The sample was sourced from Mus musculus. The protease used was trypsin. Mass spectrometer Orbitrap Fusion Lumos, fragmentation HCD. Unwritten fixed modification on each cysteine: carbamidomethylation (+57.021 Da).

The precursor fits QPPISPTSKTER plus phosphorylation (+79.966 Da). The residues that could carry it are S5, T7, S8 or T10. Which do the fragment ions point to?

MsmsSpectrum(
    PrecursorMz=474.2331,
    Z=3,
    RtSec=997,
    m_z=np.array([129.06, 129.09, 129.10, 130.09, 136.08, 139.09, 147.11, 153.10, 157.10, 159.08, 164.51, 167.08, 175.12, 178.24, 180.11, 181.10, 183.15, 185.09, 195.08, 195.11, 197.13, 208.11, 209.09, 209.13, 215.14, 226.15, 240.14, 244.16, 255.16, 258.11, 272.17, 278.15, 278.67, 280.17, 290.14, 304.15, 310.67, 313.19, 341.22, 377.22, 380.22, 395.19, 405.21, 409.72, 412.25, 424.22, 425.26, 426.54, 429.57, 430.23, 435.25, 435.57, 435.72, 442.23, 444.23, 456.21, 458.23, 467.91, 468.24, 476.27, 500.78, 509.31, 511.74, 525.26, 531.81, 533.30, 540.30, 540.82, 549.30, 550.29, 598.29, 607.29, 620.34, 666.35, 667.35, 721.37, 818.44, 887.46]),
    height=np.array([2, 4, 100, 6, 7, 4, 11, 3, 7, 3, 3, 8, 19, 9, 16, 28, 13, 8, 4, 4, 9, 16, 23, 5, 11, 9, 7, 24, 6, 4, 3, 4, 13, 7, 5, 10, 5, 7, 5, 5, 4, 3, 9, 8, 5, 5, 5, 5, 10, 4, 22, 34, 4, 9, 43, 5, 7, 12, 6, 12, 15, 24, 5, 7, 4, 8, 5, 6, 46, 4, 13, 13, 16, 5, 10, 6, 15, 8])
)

The site is S5, and the peptide is written QPPIS[+79.9663]PTSKTER. Compatible with y(7)++ at 409.72, y(6) at 721.37 and y(7) at 818.44: S5. Not compatible: T7. With the modification on S5 there is a fit to y(7)++ at 409.72, y(6) at 721.37 and y(7) at 818.44; with it on S8 there is not. The assignment to S5 agrees with y(3) at 405.21, y(7)++ at 409.72 and y(7) at 818.44, while the assignment to T10 does not.

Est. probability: 0.99
What each peak is:
mz,ion
175.12,y(1)
208.11,b(2)-H2O
209.09,b(2)-NH3
310.67,y(5)++
405.21,y(3)
409.72,y(7)++
444.23,y(8)-H3PO4++
468.24,parent-H2O+++
500.78,y(9)-H3PO4++
533.30,y(4)
549.30,y(10)-H3PO4++
598.29,y(10)++
620.34,y(5)
721.37,y(6)
818.44,y(7)
887.46,y(8)-H3PO4